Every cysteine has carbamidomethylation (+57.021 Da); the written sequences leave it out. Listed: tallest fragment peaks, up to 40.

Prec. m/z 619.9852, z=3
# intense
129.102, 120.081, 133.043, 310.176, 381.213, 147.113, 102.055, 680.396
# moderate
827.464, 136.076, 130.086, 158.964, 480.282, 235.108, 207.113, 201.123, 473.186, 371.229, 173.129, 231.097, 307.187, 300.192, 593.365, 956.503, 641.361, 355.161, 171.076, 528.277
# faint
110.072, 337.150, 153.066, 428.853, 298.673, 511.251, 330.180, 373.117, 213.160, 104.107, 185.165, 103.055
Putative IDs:
* IKENGVCTEFSLVAYK | 99%
PTMs: only the fixed ones
Chemical formula: C83H132N20O26S
Precursor error: -0.3 ppm
Explained intensity: 80%
Cleavages seen: 10 of 15
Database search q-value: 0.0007
Fragment assignments: 102.055 is immonium E, 120.081 is immonium F, 129.102 is y1-H2O, 130.086 is y1-NH3, 133.043 is immonium C(cam), 136.076 is immonium Y, 147.113 is y1, 173.129 is internal SL-CO, 185.165 is internal LV-CO, 201.123 is internal SL, 207.113 is internal FS-CO, 213.160 is internal LV, 231.097 is internal TE, 235.108 is internal FS, 300.192 is internal SLV, 310.176 is y2, 371.229 is b3, 381.213 is y3, 480.282 is y4, 593.365 is y5, 641.361 is b6, 680.396 is y6, 827.464 is y7, 956.503 is y8

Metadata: Organism of origin: Rattus norvegicus. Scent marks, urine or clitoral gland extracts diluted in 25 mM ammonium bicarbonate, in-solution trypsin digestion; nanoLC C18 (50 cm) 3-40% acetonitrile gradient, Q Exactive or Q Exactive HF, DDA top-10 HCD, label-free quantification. Sample details: method: nanoLC-MS/MS, data-dependent acquisition, label-free. Proteolysis was carried out with trypsin.